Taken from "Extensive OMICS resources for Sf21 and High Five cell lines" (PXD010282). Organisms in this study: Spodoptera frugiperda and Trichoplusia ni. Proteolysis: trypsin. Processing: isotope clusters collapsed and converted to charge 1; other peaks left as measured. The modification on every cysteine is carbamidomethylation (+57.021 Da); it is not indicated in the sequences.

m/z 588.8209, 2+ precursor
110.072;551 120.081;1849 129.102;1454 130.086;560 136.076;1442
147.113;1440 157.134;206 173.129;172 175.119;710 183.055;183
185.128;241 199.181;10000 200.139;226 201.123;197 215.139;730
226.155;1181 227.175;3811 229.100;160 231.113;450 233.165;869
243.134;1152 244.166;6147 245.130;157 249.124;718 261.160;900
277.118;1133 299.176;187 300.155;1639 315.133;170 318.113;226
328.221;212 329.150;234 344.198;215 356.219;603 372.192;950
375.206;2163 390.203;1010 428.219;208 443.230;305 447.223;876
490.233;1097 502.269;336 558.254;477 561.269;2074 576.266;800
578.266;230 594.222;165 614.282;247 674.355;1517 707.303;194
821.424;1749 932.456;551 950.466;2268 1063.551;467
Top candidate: LLEFLADMPK, 99%
PTMs: none
Calculated monoisotopic mass: 1175.6260 Da
Share of listed intensity explained: 86%
Neutral mass: 1175.627 Da
Stretches of unproven order: none
Annotation: 147.113 = y1, 244.166 = y2, 375.206 = y3, 490.233 = y4, 561.269 = y5, 674.355 = y6, 821.424 = y7, 950.466 = y8, 1063.551 = y9, 227.175 = b2, 356.219 = b3, 129.102 = y1-H2O, 130.086 = y1-NH3, 226.155 = y2-H2O, 932.456 = y8-H2O, 199.181 = a2, 328.221 = a3, 157.134 = internal-LA-CO, 185.128 = internal-LA, 215.139 = internal-LE-CO, 229.100 = internal-MP, 233.165 = internal-FL-CO, 243.134 = internal-LE, 249.124 = internal-EF-CO, 261.160 = internal-FL, 277.118 = internal-EF, 300.155 = internal-LAD, 318.113 = internal-ADM, 372.192 = internal-LEF-H2O, 390.203 = internal-LEF, 447.223 = internal-FLAD, 120.081 = imm(F)